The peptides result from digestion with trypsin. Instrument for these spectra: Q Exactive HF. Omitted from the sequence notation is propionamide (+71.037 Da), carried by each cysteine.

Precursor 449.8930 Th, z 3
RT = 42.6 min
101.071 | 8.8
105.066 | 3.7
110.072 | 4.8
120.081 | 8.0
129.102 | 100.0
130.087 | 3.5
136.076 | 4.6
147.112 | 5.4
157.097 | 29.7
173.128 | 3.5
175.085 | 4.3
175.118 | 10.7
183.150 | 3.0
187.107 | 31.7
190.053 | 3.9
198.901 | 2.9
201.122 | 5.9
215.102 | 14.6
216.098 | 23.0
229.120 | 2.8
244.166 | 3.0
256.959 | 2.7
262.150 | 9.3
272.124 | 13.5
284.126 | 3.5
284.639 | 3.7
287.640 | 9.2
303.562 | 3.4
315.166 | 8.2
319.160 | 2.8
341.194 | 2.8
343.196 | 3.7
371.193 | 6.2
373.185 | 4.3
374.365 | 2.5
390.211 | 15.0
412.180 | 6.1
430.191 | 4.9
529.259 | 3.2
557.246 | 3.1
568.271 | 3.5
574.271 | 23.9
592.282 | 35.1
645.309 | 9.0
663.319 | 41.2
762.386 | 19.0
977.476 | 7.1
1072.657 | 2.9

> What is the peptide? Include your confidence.
GVDVSQVAW[Oxidation]QSR
Reliability: 90%

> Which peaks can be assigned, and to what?
Q immonium 101.07
a2 129.10
b2 157.10
y1 175.12
internal-VS 187.11
internal-VD 215.10
internal-SQ 216.10
y2 262.15
b3 272.12
y4-18^2 287.64
internal-VSQ 315.17
a4 343.20
b4 371.19
y3-17 373.19
y3 390.21
internal-DVSQ 430.19
b6-18 568.27
y4-18 574.27
y4 592.28
y5-18 645.31
y5 663.32
y6 762.39
y8 977.48

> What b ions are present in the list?
b2, b3 and b4.

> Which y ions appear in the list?
y1, y2, y3, y4, y5, y6 and y8.